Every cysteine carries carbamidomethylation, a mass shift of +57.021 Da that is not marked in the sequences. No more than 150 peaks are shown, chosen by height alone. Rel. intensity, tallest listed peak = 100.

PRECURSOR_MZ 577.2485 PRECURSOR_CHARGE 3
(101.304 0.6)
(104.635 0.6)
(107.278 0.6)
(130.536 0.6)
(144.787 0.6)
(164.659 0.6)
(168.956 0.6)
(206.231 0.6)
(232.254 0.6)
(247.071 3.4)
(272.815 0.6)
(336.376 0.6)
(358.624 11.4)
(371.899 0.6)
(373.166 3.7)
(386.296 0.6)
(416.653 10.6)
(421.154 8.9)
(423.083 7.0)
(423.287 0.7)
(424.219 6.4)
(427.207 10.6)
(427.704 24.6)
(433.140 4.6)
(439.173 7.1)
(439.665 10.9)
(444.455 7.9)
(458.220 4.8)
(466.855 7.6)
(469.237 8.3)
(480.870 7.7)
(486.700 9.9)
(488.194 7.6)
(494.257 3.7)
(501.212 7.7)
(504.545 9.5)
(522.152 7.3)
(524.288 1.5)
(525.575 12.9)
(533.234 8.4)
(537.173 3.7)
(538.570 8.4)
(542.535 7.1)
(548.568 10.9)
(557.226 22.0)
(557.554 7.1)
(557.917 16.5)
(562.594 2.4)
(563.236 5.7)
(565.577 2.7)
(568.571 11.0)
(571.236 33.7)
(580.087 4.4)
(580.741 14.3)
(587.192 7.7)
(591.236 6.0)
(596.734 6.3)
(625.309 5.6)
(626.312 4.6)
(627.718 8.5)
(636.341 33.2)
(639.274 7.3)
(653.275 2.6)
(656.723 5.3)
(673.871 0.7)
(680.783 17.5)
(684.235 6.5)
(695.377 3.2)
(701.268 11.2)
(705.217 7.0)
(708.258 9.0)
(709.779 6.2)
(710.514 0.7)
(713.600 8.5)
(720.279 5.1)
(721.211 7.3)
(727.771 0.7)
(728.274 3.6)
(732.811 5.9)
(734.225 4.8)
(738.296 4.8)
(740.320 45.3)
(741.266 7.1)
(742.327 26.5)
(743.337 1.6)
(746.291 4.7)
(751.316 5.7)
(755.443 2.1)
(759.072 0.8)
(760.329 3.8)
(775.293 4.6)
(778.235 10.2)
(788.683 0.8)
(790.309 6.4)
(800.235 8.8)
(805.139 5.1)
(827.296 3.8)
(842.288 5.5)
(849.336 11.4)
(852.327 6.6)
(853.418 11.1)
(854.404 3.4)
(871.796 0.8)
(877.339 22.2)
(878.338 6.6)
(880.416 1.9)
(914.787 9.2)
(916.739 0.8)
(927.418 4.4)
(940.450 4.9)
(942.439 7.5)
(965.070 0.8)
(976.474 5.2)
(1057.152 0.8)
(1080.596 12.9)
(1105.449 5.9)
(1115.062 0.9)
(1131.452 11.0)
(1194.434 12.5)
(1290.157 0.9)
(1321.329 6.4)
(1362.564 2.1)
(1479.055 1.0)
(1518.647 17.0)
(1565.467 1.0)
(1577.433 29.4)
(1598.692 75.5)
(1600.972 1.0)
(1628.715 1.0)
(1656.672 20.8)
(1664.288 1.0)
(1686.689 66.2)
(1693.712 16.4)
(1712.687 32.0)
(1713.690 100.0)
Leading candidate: MDKDENGSLDMAEFK
Probability: 99%
Chemical formula: C71H112N18O28S2 | Monoisotopic mass: 1728.7335 Da | Matched intensity: 21% | Observed mass: 1728.724 Da | Order taken from the database: K3-G7, A12-K15
Assignments: b2 at 247.071; y7²⁺ at 427.207; b8²⁺ at 439.173; b9-H2O²⁺ at 486.700; y4 at 494.257; y5 at 625.309; y5 iso1 at 626.312; b13-H2O²⁺ at 709.779; y6 at 740.320; y13²⁺ at 742.327; b7 at 790.309; y7 at 853.418; b8 at 877.339; b8 iso1 at 878.338; y8 at 940.450; b10 at 1105.449; y14 at 1598.692

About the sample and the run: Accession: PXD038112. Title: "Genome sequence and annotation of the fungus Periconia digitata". The sample material stems from Periconia digitata. Experimental condition: strain: Y3 (CNCM I-4278); material: mycelium. Protease used: trypsin. Recorded on timsTOF Pro.